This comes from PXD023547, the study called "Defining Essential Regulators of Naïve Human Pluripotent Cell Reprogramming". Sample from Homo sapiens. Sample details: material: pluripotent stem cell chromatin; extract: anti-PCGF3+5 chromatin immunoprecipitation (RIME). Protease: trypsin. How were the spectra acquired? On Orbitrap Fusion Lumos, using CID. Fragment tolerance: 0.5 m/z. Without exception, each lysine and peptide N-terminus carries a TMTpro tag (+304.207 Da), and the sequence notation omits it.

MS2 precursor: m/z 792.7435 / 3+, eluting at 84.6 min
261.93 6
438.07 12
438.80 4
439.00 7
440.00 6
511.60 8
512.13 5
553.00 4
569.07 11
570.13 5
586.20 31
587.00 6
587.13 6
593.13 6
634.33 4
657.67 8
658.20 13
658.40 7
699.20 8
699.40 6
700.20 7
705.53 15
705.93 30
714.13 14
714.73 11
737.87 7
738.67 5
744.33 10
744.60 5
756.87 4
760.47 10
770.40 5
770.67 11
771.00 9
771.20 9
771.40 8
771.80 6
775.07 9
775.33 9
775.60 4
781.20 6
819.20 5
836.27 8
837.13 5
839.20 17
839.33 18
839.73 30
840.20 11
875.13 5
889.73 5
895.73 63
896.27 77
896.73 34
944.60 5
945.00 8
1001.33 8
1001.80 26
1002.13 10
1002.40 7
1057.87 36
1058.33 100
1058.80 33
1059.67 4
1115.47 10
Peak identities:
586.20	y5
699.20	y6
836.27	y7
658.20	b8 2+
714.73	b9 2+
771.00	b10 2+
839.73	b11 2+
896.27	b12 2+
944.60	b13 2+
1001.80	b14 2+
1058.33	b15 2+
1115.47	b16 2+
705.53	b9-H2O 2+
837.13	y7 isotope
Candidates, best first:
- EQQNAFYEILHLPNLNE: very strong, 99%
Modified residues: only the fixed ones
Calculated monoisotopic mass: 2375.2082 Da
Bonds covered: 9 of 16
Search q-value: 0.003
Taxon: Staphylococcus aureus